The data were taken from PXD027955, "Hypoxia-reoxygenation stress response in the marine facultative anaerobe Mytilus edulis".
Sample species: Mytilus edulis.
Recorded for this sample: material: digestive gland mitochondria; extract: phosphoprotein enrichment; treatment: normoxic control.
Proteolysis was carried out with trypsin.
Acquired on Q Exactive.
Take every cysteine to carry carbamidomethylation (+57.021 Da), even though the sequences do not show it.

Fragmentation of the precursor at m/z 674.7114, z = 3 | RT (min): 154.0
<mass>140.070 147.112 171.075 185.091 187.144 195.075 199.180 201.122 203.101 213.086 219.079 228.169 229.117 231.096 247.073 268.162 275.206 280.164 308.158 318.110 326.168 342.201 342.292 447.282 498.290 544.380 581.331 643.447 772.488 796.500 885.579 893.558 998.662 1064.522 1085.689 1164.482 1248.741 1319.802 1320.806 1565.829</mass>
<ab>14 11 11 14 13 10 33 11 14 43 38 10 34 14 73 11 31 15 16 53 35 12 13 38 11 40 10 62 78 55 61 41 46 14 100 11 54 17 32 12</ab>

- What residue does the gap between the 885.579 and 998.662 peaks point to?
  The residue matching the gap of 113.083 is leucine or isoleucine (L/I), residue mass 113.084.

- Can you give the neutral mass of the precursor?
  M = (m/z − 1.00728) × 3 = 2021.112 Da.

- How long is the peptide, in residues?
  Number of residues: 18.

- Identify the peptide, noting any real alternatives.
  ETLIDMAYSLIEVGLVKK
Probability: 99%

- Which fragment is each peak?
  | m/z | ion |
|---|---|
| 147.112 | y(1) |
| 275.206 | y(2) |
| 544.380 | y(5) |
| 643.447 | y(6) |
| 772.488 | y(7) |
| 885.579 | y(8) |
| 998.662 | y(9) |
| 1085.689 | y(10) |
| 1248.741 | y(11) |
| 1319.802 | y(12) |
| 231.096 | b(2) |
| 213.086 | b(2)-H2O |
| 326.168 | b(3)-H2O |
| 203.101 | a(2) |
| 201.122 | int. SL |
| 219.079 | int. DM-CO |
| 228.169 | int. VK |
| 229.117 | int. ID |
| 247.073 | int. DM |
| 318.110 | int. DMA |
| 342.201 | int. LID |

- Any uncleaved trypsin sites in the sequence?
  n = 1; after K17.

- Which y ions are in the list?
  y1, y2, y5, y6, y7, y8, y9, y10, y11 and y12.

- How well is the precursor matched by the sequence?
  The error is +0.2 ppm, given a calculated m/z of 674.7112.